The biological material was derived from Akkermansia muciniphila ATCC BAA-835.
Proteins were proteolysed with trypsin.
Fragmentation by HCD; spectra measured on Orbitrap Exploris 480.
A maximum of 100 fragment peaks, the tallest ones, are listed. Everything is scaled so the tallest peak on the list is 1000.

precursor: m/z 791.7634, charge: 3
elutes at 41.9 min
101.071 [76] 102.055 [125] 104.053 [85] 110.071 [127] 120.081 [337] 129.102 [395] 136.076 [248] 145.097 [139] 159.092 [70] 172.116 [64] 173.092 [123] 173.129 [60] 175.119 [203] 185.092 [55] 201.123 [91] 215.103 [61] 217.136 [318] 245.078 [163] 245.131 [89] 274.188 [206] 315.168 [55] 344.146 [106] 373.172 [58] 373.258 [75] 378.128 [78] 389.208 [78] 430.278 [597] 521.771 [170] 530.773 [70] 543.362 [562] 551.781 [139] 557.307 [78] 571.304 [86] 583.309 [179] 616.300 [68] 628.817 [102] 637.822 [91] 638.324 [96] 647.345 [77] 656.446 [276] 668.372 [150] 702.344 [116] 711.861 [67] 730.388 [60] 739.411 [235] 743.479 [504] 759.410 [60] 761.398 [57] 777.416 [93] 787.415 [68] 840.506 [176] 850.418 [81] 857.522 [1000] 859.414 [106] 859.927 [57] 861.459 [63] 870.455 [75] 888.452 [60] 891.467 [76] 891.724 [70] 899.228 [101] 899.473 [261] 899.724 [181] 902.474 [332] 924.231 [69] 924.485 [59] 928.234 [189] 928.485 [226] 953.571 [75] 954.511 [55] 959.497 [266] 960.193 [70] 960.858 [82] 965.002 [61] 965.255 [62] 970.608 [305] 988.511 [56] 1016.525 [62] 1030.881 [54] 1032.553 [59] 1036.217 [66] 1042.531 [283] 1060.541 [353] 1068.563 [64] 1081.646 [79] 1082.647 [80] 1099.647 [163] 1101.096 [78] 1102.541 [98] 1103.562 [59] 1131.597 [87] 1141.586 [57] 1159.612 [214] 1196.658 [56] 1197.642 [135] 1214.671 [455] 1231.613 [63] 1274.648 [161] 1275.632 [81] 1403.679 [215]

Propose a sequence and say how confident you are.
1. TAPRIEAYGTVDELNSLIGVVR | firm

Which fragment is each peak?
102.055 (imm. E) | 136.076 (imm. Y) | 145.097 (a2) | 173.092 (b2) | 173.129 (int TV-CO) | 175.119 (y1) | 201.123 (int TV) | 215.103 (int VD) | 245.078 (int DE) | 274.188 (y2) | 315.168 (int LNS) | 344.146 (int VDE) | 373.172 (int GTVD) | 373.258 (y3) | 430.278 (y4) | 521.771 (b10-H2O²⁺) | 530.773 (b10²⁺) | 543.362 (y5) | 571.304 (b11-H2O²⁺) | 628.817 (b12-H2O²⁺) | 637.822 (b12²⁺) | 638.324 (b12²⁺ isotope) | 656.446 (y6) | 668.372 (b6) | 702.344 (b13²⁺) | 730.388 (int PRIEAY) | 739.411 (b7) | 743.479 (y7) | 850.418 (b16-H2O²⁺) | 857.522 (y8) | 902.474 (b8) | 953.571 (y9-NH3) | 959.497 (b9) | 970.608 (y9) | 1032.553 (a10) | 1042.531 (b10-H2O) | 1060.541 (b10) | 1081.646 (y10-H2O) | 1082.647 (y10-H2O isotope) | 1099.647 (y10) | 1101.096 (y20²⁺) | 1159.612 (b11) | 1196.658 (y11-H2O) | 1197.642 (y11-NH3) | 1214.671 (y11) | 1274.648 (b12) | 1403.679 (b13)

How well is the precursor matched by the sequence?
m/z calculated: 791.7639. Resulting error: -0.7 ppm.

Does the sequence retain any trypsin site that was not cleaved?
Cleavage did not occur after R4; the total is 1.

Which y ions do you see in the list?
y1, y2, y3, y4, y5, y6, y7, y8, y9, y10, y11 and y20.